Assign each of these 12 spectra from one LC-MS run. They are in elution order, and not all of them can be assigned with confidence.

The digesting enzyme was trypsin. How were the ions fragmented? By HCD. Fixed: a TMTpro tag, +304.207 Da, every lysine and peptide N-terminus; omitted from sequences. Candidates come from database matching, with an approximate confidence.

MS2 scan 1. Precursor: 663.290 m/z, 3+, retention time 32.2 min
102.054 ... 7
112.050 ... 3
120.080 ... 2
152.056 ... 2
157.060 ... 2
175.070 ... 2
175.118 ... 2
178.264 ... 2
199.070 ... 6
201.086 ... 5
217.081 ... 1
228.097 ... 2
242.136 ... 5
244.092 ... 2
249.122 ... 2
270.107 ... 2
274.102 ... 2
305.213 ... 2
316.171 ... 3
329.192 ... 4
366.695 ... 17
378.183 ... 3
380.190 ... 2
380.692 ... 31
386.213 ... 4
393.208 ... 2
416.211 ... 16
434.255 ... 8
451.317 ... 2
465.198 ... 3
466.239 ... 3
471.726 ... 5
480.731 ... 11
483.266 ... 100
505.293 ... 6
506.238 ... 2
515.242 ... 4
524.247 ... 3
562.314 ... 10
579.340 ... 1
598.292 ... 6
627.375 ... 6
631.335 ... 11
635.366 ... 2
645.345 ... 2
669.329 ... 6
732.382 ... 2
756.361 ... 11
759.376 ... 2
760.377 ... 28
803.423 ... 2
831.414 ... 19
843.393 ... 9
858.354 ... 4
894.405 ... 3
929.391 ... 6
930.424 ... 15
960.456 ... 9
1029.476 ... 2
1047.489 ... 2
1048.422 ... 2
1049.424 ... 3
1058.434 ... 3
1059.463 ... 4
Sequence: EAGS[+79.9663]EAESSSADPGPGR, secure
Cleavages seen: 14 of 16
Assignments:
102.054: imm. E
157.060: int(SS-H2O)
175.070: int(SS)
175.118: y1+
199.070: int(ES-H2O)
201.086: int(EA)
217.081: int(ES)
242.136: y5++
270.107: int(DPG)
274.102: int(SAD)
305.213: cleaved tag
329.192: y3+
386.213: y4+
434.255: b1+
466.239: y5-NH3+
483.266: y5+
505.293: b2+
562.314: b3+
598.292: y6+
631.335: b4-H3PO4+
669.329: y7+
756.361: y8+
760.377: b5-H3PO4+
831.414: b6-H3PO4+
843.393: y9+
858.354: b5+
929.391: b6+
930.424: y10+
960.456: b7-H3PO4+
1047.489: b8-H3PO4+
1058.434: b7+
1059.463: y11+

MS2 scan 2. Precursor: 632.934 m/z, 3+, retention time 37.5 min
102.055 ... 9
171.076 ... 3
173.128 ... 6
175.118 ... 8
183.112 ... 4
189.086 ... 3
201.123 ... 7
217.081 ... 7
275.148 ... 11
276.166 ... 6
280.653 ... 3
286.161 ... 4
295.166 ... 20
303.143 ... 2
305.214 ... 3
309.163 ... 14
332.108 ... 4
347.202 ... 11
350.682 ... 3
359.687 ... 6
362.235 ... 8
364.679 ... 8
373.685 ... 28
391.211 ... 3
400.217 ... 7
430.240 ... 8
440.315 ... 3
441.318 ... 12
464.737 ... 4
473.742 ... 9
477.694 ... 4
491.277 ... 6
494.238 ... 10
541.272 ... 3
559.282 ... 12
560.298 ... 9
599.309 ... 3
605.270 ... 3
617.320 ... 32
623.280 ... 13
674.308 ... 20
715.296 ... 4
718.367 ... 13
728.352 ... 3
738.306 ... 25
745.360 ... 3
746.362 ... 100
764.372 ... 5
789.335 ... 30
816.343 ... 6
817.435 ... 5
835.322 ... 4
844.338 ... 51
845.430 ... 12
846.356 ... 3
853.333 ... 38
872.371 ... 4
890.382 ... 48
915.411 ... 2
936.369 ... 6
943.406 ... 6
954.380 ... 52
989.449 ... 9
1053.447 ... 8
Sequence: GES[+79.9663]GEVTDDEM[+15.9949]ATR, secure
Cleavages seen: 12 of 13
Assignments:
102.055: imm. E
173.128: int(VT-CO)
175.118: y1+
183.112: int(VT-H2O)
189.086: int(TD-CO)
201.123: int(VT)
217.081: int(TD)
276.166: y2+
305.214: cleaved tag
332.108: int(TDD)
347.202: y3+
362.235: b1+
430.240: y4-CH4SO+
477.694: y8++
491.277: b2+
494.238: y4+
559.282: y5-CH4SO+
560.298: b3-H3PO4+
605.270: y5-H2O+
617.320: b4-H3PO4+
623.280: y5+
674.308: y6-CH4SO+
715.296: b4+
738.306: y6+
746.362: b5-H3PO4+
789.335: y7-CH4SO+
816.343: a5+
835.322: y7-H2O+
844.338: b5+
845.430: b6-H3PO4+
853.333: y7+
890.382: y8-CH4SO+
915.411: a6+
936.369: y8-H2O+
943.406: b6+
954.380: y8+
989.449: y9-CH4SO+
1053.447: y9+

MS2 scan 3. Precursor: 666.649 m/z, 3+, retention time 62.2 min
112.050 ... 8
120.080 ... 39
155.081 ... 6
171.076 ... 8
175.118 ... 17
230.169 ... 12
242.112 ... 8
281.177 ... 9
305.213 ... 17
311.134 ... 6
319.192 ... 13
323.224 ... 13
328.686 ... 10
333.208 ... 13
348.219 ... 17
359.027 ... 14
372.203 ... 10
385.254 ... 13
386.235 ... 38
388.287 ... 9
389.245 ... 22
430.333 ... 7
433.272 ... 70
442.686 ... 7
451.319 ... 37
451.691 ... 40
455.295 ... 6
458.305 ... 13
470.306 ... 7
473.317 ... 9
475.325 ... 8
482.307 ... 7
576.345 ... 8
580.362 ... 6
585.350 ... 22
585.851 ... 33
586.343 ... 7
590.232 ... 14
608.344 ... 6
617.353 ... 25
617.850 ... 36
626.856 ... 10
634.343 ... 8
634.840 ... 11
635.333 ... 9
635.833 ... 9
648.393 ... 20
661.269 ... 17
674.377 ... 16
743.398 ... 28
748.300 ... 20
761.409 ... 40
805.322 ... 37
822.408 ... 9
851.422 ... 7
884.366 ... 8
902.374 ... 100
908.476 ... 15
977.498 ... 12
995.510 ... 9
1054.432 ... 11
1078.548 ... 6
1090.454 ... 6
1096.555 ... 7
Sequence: QPSGSFSTPGSATY[+79.9663]AR, secure
Cleavages seen: 12 of 15
Assignments:
120.080: imm. F
155.081: int(PG)
175.118: y1+
242.112: int(PSG)
305.213: cleaved tag
433.272: b1+
442.686: y8-H2O++
451.691: y8++
590.232: y4+
617.353: b3+
661.269: y5+
674.377: b4+
743.398: b5-H2O+
748.300: y6+
761.409: b5+
805.322: y7+
884.366: y8-H2O+
902.374: y8+
908.476: b6+
977.498: b7-H2O+
995.510: b7+
1078.548: b8-H2O+
1090.454: y10+
1096.555: b8+

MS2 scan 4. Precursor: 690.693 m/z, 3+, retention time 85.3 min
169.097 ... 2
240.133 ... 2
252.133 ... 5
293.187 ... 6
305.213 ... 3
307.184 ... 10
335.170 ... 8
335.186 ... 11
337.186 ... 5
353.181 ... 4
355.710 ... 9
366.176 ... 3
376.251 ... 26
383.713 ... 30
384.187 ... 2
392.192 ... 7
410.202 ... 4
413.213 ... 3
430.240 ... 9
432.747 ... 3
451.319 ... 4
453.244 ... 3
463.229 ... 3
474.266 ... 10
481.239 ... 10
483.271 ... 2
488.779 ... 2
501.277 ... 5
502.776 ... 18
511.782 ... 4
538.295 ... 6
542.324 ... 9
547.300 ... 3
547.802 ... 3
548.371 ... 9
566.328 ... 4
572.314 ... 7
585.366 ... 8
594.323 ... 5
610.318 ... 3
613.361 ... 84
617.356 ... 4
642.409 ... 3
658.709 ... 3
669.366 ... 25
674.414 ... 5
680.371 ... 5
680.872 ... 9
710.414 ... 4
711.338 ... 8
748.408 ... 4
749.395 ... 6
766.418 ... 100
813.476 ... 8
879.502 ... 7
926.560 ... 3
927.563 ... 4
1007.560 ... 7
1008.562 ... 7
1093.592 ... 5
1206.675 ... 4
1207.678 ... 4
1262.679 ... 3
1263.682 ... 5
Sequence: APS[+79.9663]APPGTGALPPAAPTGR, secure
Cleavages seen: 10 of 18
Assignments:
169.097: int(AP)
240.133: int(PAA)
252.133: int(PPG)
305.213: cleaved tag
335.186: y7++
337.186: int(PPAA)
353.181: int(PPGT)
376.251: b1+
383.713: y8++
384.187: int(PGTGA)
410.202: int(PPGTG)
413.213: y4-NH3+
430.240: y4+
481.239: int(PPGTGA)
483.271: y5-H2O+
501.277: y5+
542.324: b3-H3PO4+
572.314: y6+
613.361: b4-H3PO4+
669.366: y7+
680.371: y15++
710.414: b5-H3PO4+
711.338: b4+
748.408: y8-H2O+
749.395: y8-NH3+
766.418: y8+
879.502: y9+
1007.560: y11+
1008.562: y11+ M+1
1093.592: b10-H3PO4+
1206.675: b11-H3PO4+
1207.678: b11-H3PO4+ M+1
1262.679: y14+
1263.682: y14+ M+1

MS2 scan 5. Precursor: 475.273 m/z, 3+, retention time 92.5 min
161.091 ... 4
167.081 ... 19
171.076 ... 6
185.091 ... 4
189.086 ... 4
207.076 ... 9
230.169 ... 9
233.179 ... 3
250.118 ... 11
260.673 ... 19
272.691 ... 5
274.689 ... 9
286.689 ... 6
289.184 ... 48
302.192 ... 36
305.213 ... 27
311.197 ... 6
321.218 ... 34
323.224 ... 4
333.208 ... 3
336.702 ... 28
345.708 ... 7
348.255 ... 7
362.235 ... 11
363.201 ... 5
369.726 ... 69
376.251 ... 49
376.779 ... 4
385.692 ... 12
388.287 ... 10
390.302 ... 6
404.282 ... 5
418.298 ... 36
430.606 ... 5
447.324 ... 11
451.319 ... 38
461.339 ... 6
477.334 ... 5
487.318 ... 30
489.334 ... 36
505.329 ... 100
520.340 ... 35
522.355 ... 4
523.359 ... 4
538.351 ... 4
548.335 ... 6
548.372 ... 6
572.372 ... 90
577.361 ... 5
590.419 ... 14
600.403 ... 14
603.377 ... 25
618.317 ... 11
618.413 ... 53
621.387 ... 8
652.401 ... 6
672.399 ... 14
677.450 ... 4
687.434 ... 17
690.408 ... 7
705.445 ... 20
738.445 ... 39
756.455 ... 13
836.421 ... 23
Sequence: LSLSTS[+79.9663]K, secure
Cleavages seen: 6 of 6
Assignments:
260.673: y2-H3PO4++
305.213: cleaved tag
311.197: y3-H3PO4++
390.302: a1+
418.298: b1+
451.319: y1+
477.334: a2+
487.318: b2-H2O+
505.329: b2+
520.340: y2-H3PO4+
590.419: a3+
600.403: b3-H2O+
618.317: y2+
618.413: b3+
621.387: y3-H3PO4+
677.450: a4+
687.434: b4-H2O+
705.445: b4+

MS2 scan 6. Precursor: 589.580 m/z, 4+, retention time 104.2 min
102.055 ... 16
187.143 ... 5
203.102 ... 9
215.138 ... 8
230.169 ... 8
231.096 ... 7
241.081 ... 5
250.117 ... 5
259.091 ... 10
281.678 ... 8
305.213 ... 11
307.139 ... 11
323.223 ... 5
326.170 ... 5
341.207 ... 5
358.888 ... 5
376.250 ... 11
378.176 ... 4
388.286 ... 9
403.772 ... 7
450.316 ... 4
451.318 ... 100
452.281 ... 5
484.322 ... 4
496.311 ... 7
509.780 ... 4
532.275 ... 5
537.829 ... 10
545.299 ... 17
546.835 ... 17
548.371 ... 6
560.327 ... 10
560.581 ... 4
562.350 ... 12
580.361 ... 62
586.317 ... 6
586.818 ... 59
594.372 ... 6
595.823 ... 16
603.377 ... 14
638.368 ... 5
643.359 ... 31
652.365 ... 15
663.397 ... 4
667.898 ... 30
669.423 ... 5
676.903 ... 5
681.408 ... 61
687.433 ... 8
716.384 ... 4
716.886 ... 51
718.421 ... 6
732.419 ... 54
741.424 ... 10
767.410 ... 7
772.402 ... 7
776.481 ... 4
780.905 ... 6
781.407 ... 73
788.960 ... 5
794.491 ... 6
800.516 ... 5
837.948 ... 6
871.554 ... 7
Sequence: KS[+79.9663]GGATIEELTEK, secure
Cleavages seen: 9 of 12
Assignments:
102.055: imm. E
187.143: int(TI-CO)
203.102: int(TE-CO)
215.138: int(TI)
231.096: int(TE)
241.081: int(EE-H2O)
259.091: int(EE)
281.678: y2-H2O++
305.213: cleaved tag
341.207: y3++
403.772: b2-H3PO4++
451.318: y1+
496.311: b5-H3PO4++
509.780: b4++
545.299: b5++
546.835: b6-H3PO4++
562.350: y2-H2O+
580.361: y2+
586.818: b6-H2O++
595.823: b6++
603.377: b7-H3PO4++
643.359: b7-H2O++
652.365: b7++
663.397: y3-H2O+
667.898: b8-H3PO4++
681.408: y3+
716.886: b8++
732.419: b9-H3PO4++
772.402: b9-H2O++
776.481: y4-H2O+
781.407: b9++
788.960: b10-H3PO4++
794.491: y4+
837.948: b10++

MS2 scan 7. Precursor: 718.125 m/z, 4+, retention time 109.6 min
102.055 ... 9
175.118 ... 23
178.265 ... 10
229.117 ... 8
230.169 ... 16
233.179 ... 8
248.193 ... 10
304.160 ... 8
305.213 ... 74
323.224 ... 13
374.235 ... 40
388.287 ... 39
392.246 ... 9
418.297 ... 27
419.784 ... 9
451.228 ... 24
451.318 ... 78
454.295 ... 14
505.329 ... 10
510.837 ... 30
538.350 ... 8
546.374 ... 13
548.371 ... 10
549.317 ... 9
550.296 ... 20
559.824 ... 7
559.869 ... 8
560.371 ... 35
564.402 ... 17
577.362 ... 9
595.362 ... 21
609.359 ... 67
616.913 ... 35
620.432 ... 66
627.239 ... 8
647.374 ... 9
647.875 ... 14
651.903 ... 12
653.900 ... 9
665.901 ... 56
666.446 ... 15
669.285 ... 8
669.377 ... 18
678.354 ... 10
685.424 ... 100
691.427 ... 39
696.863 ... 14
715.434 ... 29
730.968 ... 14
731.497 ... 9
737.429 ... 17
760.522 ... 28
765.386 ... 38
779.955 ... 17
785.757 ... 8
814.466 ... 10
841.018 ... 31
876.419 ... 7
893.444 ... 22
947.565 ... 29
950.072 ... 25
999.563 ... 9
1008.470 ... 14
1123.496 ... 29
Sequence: KTS[+79.9663]LVIVESTDDQSQVFER, probable; or KT[+79.9663]SLVIVESTDDQSQVFER, outside chance
The peaks do not settle the modification site.
Cleavages seen: 15 of 18
Assignments (best match):
102.055: imm. E
175.118: y1+
304.160: y2+
305.213: cleaved tag
419.784: b2++
451.228: y3+
454.295: b3-H3PO4++
510.837: b4-H3PO4++
550.296: y4+
559.824: b4++
560.371: b5-H3PO4++
609.359: b5++
616.913: b6-H3PO4++
665.901: b6++
666.446: b7-H3PO4++
678.354: y5+
715.434: b7++
730.968: b8-H3PO4++
765.386: y6+
779.955: b8++
814.466: b9-H2O++
876.419: y15++
893.444: y7+
1008.470: y8+
1123.496: y9+

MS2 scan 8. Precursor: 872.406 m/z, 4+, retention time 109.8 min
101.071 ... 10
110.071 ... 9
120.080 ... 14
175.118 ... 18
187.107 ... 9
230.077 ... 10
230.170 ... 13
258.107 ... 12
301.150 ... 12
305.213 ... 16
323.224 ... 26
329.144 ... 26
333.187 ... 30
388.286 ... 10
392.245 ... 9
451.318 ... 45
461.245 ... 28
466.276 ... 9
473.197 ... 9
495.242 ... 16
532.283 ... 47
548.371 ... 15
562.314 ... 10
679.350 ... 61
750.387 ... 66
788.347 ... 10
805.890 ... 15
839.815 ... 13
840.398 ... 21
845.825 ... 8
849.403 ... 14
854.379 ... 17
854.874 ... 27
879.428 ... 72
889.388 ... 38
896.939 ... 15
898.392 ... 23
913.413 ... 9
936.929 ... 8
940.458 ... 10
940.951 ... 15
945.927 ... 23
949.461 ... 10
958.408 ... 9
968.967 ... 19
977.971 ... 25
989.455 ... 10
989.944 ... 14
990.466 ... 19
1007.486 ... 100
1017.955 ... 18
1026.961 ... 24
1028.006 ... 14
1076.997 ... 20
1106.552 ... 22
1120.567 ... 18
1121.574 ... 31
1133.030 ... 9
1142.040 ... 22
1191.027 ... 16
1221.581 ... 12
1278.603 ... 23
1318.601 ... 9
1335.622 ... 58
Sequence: STS[+79.9663]AGSTPTHGPQDSLSGVGGDVQEAFAQGTR, uncertain; or ST[+79.9663]SAGSTPTHGPQDSLSGVGGDVQEAFAQGTR, uncertain
The peaks do not settle the modification site.
Assignments (best match):
101.071: imm. Q
110.071: imm. H
120.080: imm. F
175.118: y1+
230.077: int(GGD)
258.107: int(QE)
301.150: int(SGVG)
305.213: cleaved tag
329.144: int(QEA)
333.187: y3+
392.245: b1+
461.245: y4+
495.242: y9-H2O++
532.283: y5+
562.314: b3-H3PO4+
679.350: y6+
750.387: y7+
788.347: b5+
805.890: b14-H3PO4++
849.403: b15-H3PO4++
854.874: b14++
879.428: y8+
889.388: b15-H2O++
898.392: b15++
945.927: b16-H2O++
949.461: b17-H3PO4++
958.408: b7-H2O+
977.971: b18-H3PO4++
989.944: b17-NH3++
990.466: y9-NH3+
1007.486: y9+
1017.955: b18-H2O++
1026.961: b18++
1106.552: y10+
1142.040: b22-H3PO4++
1191.027: b22++
1221.581: y11+
1278.603: y12+
1318.601: y13-NH3+
1335.622: y13+

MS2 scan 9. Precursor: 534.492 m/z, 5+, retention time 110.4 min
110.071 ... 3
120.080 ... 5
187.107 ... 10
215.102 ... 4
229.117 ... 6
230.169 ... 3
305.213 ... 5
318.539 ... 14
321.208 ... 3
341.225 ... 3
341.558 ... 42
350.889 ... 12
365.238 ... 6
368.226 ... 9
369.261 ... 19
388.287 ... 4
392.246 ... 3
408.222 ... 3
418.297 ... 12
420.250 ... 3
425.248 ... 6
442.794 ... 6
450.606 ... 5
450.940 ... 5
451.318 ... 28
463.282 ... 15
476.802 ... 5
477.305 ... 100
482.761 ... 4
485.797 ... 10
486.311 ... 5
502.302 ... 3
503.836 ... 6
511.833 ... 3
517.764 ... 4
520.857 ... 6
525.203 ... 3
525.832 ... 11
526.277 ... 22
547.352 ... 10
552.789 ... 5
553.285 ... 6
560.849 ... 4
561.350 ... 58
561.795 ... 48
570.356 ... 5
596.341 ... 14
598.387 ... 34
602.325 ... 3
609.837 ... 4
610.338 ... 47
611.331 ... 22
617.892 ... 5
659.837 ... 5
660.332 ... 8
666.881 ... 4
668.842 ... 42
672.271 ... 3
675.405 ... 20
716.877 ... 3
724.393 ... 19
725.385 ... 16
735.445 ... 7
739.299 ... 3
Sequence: KFS[+79.9663]PALDVASDNHFK, probable
Cleavages seen: 12 of 14
Assignments:
110.071: imm. H
120.080: imm. F
187.107: int(DV-CO)
215.102: int(DV)
229.117: int(LD)
305.213: cleaved tag
368.226: y3++
369.261: b1++
425.248: y4++
442.794: b2++
451.318: y1+
477.305: b3-H3PO4++
482.761: y5++
517.764: y6-NH3++
525.832: b4-H3PO4++
526.277: y6++
552.789: y7-H2O++
553.285: y7-NH3++
561.350: b5-H3PO4++
561.795: y7++
598.387: y2+
602.325: y8-H2O++
610.338: b5++
611.331: y8++
617.892: b6-H3PO4++
659.837: y9-H2O++
660.332: y9-NH3++
666.881: b6++
668.842: y9++
675.405: b7-H3PO4++
716.877: y10-NH3++
724.393: b7++
725.385: y10++
735.445: y3+

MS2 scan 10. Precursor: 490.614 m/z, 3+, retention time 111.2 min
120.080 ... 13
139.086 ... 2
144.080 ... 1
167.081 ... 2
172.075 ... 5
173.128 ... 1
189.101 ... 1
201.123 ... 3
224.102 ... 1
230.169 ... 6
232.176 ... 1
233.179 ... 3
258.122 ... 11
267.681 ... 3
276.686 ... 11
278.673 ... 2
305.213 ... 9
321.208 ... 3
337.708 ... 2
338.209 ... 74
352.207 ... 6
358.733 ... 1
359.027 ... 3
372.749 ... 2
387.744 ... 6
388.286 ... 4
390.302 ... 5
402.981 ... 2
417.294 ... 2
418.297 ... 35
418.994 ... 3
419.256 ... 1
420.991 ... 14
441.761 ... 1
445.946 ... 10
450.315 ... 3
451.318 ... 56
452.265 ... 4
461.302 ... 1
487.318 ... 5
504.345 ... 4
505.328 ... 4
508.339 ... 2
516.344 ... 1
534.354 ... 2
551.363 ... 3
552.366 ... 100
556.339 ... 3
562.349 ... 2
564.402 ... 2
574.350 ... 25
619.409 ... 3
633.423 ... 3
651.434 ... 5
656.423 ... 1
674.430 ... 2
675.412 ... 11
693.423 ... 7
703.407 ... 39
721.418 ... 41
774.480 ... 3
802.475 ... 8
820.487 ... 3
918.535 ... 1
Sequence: LSS[+79.9663]FVTK, probable; or LS[+79.9663]SFVTK, outside chance
The peaks do not settle the modification site.
Cleavages seen: 5 of 6
Assignments (best match):
120.080: imm. F
173.128: int(VT-CO)
201.123: int(VT)
267.681: y2-H2O++
276.686: y2++
305.213: cleaved tag
390.302: a1+
418.297: b1+
451.318: y1+
487.318: b2-H2O+
505.328: b2+
534.354: y2-H2O+
552.366: y2+
574.350: b3-H3PO4+
633.423: y3-H2O+
651.434: y3+
721.418: b4-H3PO4+
820.487: b5-H3PO4+

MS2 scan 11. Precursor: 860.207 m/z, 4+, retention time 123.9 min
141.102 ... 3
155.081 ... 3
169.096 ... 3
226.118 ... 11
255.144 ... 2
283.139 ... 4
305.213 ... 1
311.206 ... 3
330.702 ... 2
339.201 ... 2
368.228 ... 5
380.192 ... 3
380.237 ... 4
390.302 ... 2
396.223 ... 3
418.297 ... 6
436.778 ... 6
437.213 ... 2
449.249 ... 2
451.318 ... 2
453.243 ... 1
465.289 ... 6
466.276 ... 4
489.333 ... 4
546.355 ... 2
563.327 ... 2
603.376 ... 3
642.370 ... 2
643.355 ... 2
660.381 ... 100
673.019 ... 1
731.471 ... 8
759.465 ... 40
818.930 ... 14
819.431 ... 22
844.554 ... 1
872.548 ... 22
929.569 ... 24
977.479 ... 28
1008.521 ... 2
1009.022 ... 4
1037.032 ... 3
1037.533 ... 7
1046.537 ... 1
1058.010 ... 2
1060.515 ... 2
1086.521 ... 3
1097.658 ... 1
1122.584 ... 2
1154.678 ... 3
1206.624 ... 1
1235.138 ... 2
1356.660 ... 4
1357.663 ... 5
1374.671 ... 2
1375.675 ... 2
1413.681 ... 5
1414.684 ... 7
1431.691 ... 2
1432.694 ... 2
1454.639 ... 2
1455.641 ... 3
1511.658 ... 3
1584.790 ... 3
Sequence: LAGGGVLGPAGLGPAQT[+79.9663]PPYRPGPPDPPPPPR, probable
Cleavages seen: 14 of 31
Assignments:
141.102: int(PA-CO)
155.081: int(GP)
169.096: int(PA)
226.118: int(GPA)
255.144: y2-NH3+
283.139: int(GPAG)
305.213: cleaved tag
339.201: int(LGPA)
390.302: a1+
396.223: int(PAGLG)
418.297: b1+
449.249: y4-NH3+
466.276: y4+
489.333: b2+
546.355: b3+
563.327: y5+
603.376: b4+
643.355: y6-NH3+
660.381: y6+
731.471: a6+
759.465: b6+
818.930: y15++
819.431: y15++ M+1
844.554: a7+
872.548: b7+
929.569: b8+
1008.521: y10-H2O+
1037.032: y20-H3PO4++
1097.658: b10+
1154.678: b11+
1235.138: b23++

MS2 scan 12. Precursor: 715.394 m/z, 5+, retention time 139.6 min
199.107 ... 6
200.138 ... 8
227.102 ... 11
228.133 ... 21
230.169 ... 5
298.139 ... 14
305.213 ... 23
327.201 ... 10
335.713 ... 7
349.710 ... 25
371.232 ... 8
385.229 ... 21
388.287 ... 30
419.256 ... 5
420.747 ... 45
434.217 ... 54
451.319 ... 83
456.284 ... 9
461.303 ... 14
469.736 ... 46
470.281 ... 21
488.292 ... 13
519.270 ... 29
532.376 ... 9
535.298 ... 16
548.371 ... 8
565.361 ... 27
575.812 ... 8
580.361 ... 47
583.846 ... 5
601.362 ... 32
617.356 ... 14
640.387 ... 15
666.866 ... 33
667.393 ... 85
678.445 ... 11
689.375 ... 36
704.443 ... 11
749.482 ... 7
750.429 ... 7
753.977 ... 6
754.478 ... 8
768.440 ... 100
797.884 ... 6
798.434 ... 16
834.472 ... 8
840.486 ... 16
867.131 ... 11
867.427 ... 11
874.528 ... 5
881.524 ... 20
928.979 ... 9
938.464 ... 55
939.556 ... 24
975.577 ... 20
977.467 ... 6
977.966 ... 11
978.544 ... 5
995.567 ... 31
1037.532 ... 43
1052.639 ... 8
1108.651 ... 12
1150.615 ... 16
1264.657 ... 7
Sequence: AGTT[+79.9663]VPESIHSFIGDGLVKPEALNK, uncertain; or AGT[+79.9663]TVPESIHSFIGDGLVKPEALNK, outside chance; or AGTTVPES[+79.9663]IHSFIGDGLVKPEALNK, outside chance
The peaks do not settle the modification site.
Assignments (best match):
305.213: cleaved tag
451.319: y1+
488.292: y6++
565.361: y2+
617.356: b4-H3PO4+
678.445: y3+
704.443: y7++
749.482: y4+
753.977: y8++
754.478: y8++ M+1
975.577: y6+
977.467: b16++
977.966: b16++ M+1